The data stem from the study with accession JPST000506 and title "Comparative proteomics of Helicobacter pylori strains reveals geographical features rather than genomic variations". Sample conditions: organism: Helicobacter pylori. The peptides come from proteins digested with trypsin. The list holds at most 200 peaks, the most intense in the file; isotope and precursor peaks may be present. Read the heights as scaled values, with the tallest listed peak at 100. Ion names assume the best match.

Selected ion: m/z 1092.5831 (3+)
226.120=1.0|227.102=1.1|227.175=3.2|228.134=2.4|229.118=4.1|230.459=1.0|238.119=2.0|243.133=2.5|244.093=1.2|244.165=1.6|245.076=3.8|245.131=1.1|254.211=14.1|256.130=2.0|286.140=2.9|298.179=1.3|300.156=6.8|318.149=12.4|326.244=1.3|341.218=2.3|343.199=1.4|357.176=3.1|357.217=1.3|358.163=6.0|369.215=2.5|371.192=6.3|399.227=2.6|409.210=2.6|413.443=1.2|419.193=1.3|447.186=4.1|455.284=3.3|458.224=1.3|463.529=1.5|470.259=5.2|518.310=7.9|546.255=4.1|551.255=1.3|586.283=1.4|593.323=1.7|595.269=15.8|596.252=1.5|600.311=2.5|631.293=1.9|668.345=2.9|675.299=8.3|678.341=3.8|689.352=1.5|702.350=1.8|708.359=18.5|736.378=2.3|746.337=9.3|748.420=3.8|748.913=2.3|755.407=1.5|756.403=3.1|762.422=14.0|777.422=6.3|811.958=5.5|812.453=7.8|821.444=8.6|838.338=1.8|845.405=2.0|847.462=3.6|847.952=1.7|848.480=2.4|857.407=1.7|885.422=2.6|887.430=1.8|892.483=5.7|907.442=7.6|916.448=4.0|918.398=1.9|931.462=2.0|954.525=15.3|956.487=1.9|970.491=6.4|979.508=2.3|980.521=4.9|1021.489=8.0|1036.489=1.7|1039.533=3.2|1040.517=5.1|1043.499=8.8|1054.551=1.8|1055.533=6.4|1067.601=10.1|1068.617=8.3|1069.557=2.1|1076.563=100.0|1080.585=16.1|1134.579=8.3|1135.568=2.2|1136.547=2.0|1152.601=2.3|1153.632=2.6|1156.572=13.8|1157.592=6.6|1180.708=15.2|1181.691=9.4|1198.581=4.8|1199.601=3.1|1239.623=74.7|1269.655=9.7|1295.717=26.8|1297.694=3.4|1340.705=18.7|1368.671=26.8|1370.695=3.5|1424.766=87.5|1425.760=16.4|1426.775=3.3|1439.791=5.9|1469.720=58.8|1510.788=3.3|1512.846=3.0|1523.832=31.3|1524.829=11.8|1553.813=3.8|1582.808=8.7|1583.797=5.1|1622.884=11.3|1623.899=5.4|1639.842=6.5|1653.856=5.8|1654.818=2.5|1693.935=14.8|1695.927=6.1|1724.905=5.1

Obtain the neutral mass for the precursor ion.
3274.727 Da = 3 × (m/z − 1.00728).

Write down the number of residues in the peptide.
Peptide length = 29 residues.

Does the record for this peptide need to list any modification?
No, none to report.

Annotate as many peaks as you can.
227.175 -> b2, 229.118 -> internal VE, 238.119 -> internal PSA-H2O, 243.133 -> internal EI, 245.076 -> internal DE, 256.130 -> internal PSA, 300.156 -> internal LGE, 326.244 -> b3, 358.163 -> internal EID, 369.215 -> internal PSAL, 399.227 -> internal EVVA, 409.210 -> y3, 419.193 -> internal YPSA, 455.284 -> b4, 595.269 -> y5, 708.359 -> y6, 762.422 -> b13^2+, 811.958 -> b14^2+, 812.453 -> b14^2+ 13C, 821.444 -> y7, 847.462 -> b15^2+, 892.483 -> y8, 954.525 -> b8, 979.508 -> y9, 1039.533 -> y19-H2O^2+, 1067.601 -> b9, 1076.563 -> y10, 1152.601 -> y21-H2O^2+, 1180.708 -> b10, 1239.623 -> y11, 1295.717 -> b11, 1368.671 -> y12, 1424.766 -> b12, 1425.760 -> b12 13C, 1426.775 -> b12 13C2, 1469.720 -> y13, 1523.832 -> b13, 1524.829 -> b13 13C, 1582.808 -> y14, 1622.884 -> b14, 1623.899 -> b14 13C, 1653.856 -> y15, 1693.935 -> b15

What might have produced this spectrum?
IIVEIDRDLLDEVVAITEYPSALLGEFDK
Reliability: confident, 99%

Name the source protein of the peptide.
Glycine--tRNA ligase beta subunit (glyS, A0ABD6QZ72, Helicobacter pylori), residues 245 to 273.

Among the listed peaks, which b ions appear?
b2, b3, b4, b8, b9, b10, b11, b12, b13, b14 and b15.

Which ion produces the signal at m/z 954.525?
It is b8 at m/z 954.525: the first 8 residues (IIVEIDRD), charge 1+.